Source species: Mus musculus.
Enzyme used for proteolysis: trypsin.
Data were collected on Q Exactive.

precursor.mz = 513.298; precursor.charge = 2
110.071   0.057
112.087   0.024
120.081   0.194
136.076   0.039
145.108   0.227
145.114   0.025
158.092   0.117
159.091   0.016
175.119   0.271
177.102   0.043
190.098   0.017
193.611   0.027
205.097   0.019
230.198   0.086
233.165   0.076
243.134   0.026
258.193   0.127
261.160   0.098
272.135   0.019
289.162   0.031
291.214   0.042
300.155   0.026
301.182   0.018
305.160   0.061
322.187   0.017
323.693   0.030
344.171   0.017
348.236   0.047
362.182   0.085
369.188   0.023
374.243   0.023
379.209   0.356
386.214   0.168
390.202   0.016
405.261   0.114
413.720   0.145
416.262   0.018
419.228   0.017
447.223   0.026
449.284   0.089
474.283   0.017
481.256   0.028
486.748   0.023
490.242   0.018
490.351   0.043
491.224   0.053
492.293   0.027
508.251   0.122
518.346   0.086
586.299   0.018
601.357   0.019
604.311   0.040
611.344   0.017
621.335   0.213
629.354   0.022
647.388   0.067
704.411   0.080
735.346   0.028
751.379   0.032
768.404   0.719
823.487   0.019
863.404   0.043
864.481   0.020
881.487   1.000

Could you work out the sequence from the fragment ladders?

A neutral mass of 1024.581 Da follows from the precursor at m/z 513.298 with charge 2+.

y ions, from the C-terminus, starting at water plus a proton (19.018):
y1 175.119: +156.101 = R
y2 322.187: +147.068 = F
y3 379.209: +57.022 = G
y4 508.251: +129.042 = E
y5 621.335: +113.084 = L/I
y6 768.404: +147.069 = F
MH+ - last y ion: 257.18 = L/I with the terminal +144.10

b series (read from the N-terminus; start 1.007, a proton):
b1 258.193: +257.186 = L/I with the terminal +144.10
b2 405.261: +147.068 = F
b3 518.346: +113.085 = L/I
b4 647.388: +129.042 = E
b5 704.411: +57.023 = G
MH+ minus water minus the last b ion: 303.17 = tentatively F + R, order unknown

The matching peptide is [iTRAQ4plex]-LFLEGFR; 1024.583 Da is its calculated mass. These steps cannot tell L from I.

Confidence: firm, 99%
Labelled peaks:
112.087 → R-NH3 immonium
120.081 → F immonium
145.108 → cleaved tag
158.092 → y1-NH3
175.119 → y1
177.102 → internal GF-CO
205.097 → internal GF
230.198 → a1
233.165 → internal FL-CO
243.134 → internal LE
258.193 → b1
261.160 → internal FL
300.155 → internal LEG
305.160 → y2-NH3
322.187 → y2
362.182 → y3-NH3
379.209 → y3
390.202 → internal FLE
405.261 → b2
447.223 → internal FLEG
490.242 → y4-H2O
490.351 → a3
491.224 → y4-NH3
508.251 → y4
518.346 → b3
604.311 → y5-NH3
621.335 → y5
647.388 → b4
704.411 → b5
751.379 → y6-NH3
768.404 → y6